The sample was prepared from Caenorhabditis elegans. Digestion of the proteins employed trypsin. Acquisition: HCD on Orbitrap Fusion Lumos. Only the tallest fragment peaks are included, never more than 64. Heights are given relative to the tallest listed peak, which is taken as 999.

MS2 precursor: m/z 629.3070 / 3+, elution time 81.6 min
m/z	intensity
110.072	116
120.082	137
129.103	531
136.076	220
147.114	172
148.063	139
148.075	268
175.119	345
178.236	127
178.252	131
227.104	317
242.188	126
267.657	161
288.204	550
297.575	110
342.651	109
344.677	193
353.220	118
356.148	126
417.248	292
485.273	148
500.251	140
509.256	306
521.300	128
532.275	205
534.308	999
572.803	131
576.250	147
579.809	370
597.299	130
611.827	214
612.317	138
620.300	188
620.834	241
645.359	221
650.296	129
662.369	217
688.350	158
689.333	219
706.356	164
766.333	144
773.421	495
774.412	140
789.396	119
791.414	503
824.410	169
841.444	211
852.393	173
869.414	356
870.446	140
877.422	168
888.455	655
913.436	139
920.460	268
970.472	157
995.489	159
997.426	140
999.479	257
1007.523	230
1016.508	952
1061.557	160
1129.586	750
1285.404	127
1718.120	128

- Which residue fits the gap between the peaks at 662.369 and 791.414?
  The step is 129.045; glutamate (E) has residue mass 129.043 and matches it.

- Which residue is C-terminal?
  R (arginine).

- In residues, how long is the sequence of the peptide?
  Residues: 15.

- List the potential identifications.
  QTPHELYPEEQPYVR
How sure: confident

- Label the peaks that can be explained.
  110.072 imm H
136.076 imm Y
175.119 y1
267.657 y4^2+
344.677 b6-18^2+
356.148 int(PEE)
500.251 y8-18^2+
509.256 y8^2+
534.308 y4
576.250 b5-17
662.369 y5
688.350 b6-18
689.333 b6-17
706.356 b6
791.414 y6
852.393 b7-17
869.414 b7
920.460 y7
999.479 y8-18
Likely interfering peptide: KLQDQLDELR (2+), giving b2 242.188, y2 288.204, y3 417.248, b4 485.273, y4 532.275, y5 645.359, y6 773.421, b7 841.444, y8 1016.508, y9 1129.586